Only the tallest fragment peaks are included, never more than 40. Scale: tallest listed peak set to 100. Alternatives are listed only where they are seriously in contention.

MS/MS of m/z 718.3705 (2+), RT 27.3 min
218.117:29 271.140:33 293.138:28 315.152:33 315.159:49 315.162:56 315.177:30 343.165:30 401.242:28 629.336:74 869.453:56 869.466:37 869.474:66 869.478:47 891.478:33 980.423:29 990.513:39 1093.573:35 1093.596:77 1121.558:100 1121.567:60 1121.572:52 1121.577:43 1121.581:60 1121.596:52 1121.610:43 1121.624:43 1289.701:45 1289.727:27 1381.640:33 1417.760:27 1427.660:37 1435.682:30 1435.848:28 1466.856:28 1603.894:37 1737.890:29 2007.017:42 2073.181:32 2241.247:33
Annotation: 315.162: y(3) | 1121.577: b(10) | 869.466: y(8) | 891.478: b(8) | 218.117: y(2)
Interpretation: [Gln->pyro-Glu]-QLLDNPARVMPAQ (0.90)
Mods: cyclisation to pyroglutamate on the N-terminus; Formula: C62H102N18O19S; Calculated monoisotopic mass: 1434.7289 Da; Explained intensity: 12%; Bond coverage: 4 of 12; From protein: 26S proteasome non-ATPase regulatory subunit 1 (PSMD1, Q99460); Residues: 876-888; Organism: Homo sapiens

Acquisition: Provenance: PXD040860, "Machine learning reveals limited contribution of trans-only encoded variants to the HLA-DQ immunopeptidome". Origin (species): Homo sapiens. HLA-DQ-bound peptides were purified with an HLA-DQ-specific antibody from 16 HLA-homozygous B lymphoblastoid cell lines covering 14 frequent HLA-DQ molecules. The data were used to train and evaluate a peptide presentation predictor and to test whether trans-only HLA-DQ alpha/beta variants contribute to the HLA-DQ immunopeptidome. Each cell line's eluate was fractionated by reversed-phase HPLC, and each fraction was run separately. Sample details: run type: fraction series; strain: IHW09090; material: HLA-homozygous B lymphoblastoid cells; medium: RPMI with 15% fetal bovine serum and sodium pyruvate; extract: HLA-DQ-bound peptides (SPVL3 antibody affinity eluate); fraction: RP-HPLC fraction 22. Take into account that no protease digestion was applied to these peptides. The instrument used was TripleTOF 5600.